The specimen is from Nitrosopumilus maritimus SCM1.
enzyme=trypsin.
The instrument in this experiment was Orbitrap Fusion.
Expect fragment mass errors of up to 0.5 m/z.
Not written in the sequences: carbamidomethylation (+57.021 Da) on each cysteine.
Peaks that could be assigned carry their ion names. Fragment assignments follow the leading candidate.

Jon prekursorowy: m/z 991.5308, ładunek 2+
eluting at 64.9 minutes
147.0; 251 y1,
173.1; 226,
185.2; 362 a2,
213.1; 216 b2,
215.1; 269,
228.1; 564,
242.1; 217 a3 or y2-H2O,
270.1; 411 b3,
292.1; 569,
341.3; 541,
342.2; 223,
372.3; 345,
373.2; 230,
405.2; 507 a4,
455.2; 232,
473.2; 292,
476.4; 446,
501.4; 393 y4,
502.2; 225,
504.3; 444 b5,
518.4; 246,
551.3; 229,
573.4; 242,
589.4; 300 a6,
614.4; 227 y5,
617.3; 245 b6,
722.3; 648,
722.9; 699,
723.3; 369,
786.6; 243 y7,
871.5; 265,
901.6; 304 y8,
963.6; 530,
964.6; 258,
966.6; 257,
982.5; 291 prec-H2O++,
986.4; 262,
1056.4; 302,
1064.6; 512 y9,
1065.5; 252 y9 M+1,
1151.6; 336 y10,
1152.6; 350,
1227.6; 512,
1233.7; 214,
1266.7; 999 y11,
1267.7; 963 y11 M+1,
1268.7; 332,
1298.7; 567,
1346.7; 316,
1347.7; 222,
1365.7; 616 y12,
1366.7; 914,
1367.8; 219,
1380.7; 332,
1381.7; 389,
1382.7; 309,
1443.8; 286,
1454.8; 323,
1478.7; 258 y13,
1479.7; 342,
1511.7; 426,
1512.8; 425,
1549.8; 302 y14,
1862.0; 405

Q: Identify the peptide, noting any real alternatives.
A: LVGYALVDSYDGDIQLLK
Probability correct: 99%
Other possibilities: none in contention

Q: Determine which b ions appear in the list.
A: b2, b3, b5 and b6.

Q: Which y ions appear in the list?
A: y1, y4, y5, y7, y8, y9, y10, y11, y12, y13 and y14.

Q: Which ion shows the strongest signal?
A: It is y11 at m/z 1266.7: the last 11 residues (DSYDGDIQLLK), charge 1+.